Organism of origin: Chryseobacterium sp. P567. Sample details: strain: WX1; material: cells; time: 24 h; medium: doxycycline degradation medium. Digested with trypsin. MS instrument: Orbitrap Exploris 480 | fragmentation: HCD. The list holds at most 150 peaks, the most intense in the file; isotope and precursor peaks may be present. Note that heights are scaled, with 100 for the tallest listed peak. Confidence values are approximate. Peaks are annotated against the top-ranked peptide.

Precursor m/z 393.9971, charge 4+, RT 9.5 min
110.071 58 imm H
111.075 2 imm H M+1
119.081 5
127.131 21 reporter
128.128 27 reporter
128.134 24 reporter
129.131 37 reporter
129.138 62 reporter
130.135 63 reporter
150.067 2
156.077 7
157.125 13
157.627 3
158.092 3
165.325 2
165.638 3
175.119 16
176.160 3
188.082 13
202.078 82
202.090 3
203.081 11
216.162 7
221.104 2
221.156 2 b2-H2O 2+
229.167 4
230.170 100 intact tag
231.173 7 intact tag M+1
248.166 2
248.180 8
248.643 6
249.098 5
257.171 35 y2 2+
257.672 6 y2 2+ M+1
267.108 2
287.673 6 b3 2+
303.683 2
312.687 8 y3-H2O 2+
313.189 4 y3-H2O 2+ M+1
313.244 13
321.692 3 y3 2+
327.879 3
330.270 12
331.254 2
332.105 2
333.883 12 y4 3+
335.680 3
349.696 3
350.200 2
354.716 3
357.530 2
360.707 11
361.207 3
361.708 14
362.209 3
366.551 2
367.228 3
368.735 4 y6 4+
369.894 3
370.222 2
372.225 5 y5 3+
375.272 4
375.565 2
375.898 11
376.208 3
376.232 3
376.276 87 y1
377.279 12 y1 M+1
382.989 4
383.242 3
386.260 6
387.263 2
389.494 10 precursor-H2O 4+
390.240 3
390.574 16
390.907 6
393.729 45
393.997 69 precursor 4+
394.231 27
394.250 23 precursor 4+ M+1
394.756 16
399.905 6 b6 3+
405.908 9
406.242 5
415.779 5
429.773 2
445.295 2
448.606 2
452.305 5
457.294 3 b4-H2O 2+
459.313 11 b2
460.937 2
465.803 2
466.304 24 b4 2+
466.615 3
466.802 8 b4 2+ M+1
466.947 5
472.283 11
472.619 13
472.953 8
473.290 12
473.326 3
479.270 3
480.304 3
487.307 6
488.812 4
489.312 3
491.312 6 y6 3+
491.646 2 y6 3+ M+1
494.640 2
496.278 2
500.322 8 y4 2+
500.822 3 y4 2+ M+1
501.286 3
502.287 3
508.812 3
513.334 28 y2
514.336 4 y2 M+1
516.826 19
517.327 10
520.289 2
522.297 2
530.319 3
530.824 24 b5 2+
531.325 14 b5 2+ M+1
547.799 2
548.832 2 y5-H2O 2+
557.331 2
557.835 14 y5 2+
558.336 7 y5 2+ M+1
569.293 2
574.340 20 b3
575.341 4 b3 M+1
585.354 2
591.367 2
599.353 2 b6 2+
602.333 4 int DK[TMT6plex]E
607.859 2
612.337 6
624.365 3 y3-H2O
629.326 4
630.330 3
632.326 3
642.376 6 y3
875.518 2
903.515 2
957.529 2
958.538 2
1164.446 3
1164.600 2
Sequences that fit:
1. TK[TMT6plex]DK[TMT6plex]EHK[TMT6plex] (secure)
Modified residues: a TMT 6/10/11-plex tag on K2, a TMT 6/10/11-plex tag on K4 and a TMT 6/10/11-plex tag on K7; Chemical formula: C61[13C]12H124N15[15N]3O19; Calculated mass: 1571.9604 Da; Precursor mass error: -0.7 ppm; Matched intensity: 58%; Source protein: Ribonuclease Y (rny, A0AAD0YZQ4); Residues: 93-99; Measured neutral mass: 1571.959 Da; Order not fixed by the main ion series: none